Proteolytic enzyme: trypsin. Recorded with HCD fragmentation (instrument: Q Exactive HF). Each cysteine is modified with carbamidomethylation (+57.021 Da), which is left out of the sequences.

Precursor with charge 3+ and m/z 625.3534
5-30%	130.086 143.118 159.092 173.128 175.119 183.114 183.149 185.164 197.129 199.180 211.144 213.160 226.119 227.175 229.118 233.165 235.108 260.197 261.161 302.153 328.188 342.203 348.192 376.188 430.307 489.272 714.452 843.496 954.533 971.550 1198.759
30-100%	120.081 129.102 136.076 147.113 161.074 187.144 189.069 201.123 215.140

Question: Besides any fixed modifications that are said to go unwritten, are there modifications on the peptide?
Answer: No, nothing to report.

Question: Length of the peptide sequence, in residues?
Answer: The peptide is 17 residues long.

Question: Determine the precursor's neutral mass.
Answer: 1873.038 Da, calculated as (m/z − 1.00728) × 3.

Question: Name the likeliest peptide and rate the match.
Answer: GMLFLDLIQEGNLGLIK 0.99

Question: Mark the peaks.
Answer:
147.113 → y1
260.197 → y2
187.144 → y3^2
430.307 → y4
714.452 → y7
843.496 → y8
971.550 → y9
189.069 → b2
302.153 → b3
129.102 → y1-H2O
130.086 → y1-NH3
954.533 → y9-NH3
161.074 → a2
199.180 → int(LI-CO)
201.123 → int(LD-CO)
227.175 → int(LI)
229.118 → int(LD)
233.165 → int(LF-CO)
261.161 → int(LF)
342.203 → int(LDL)
376.188 → int(FLD)
489.272 → int(LFLD)
120.081 → imm F